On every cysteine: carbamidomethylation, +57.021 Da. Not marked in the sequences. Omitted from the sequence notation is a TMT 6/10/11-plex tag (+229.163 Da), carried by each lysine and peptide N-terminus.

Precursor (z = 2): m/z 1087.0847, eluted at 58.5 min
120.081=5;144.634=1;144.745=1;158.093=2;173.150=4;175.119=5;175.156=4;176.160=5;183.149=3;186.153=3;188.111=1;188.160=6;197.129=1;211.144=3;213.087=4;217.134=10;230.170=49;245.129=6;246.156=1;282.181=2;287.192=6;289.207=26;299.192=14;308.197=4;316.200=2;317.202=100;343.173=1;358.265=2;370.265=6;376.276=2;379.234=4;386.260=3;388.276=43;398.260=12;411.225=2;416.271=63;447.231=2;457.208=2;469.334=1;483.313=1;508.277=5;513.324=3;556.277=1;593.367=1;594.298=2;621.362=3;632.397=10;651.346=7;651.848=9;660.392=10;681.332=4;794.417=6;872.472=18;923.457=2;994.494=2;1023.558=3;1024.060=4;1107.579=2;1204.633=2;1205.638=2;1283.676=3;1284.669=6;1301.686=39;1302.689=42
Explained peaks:
120.081 Imm-F
158.093 y1-NH3
175.119 y1
183.149 internal PL-CO
197.129 internal VP
211.144 internal PL
213.087 internal PD
217.134 internal PF-CO
230.170 tag ion
245.129 internal PF
246.156 y2
282.181 internal PLA
289.207 a1
308.197 internal PPL
317.202 b1
343.173 y3-NH3
379.234 internal PPLA
388.276 a2
398.260 b2-H2O
411.225 internal PLAE
416.271 b2
447.231 y4
457.208 internal PFPD
508.277 internal PPLAE
513.324 b3
594.298 y5
621.362 internal PPLAEI
632.397 a4
651.346 y12++
651.848 y12++ M+1
660.392 b4
681.332 y6
794.417 y7
872.472 b6
923.457 y8
994.494 y9
1107.579 y10
1204.633 y11
1205.638 y11 M+1
1283.676 y12-H2O
1284.669 y12-NH3
1301.686 y12
1302.689 y12 M+1
Top hit: SVPFPDPPLAEISFSNAR - near certain, 99%
Elemental formula: C97[13C]4H154N23[15N]O29; Mass error: +6.0 ppm; Bonds covered: 15 of 17; Protein: Nascent polypeptide-associated complex subunit alpha, muscle-specific form (Naca, P70670); Residues: 647-664; Organism: Mus musculus; Residues the ladder does not order: P5-D6, S15-N16

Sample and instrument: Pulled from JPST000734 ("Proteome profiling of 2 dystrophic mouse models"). Source species: Mus musculus. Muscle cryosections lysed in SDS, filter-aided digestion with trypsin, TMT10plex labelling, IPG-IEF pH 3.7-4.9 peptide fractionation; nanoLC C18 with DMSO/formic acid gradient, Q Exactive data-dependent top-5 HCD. Proteins were cut into peptides with trypsin. Fragmentation was carried out by HCD, with Q Exactive as the instrument.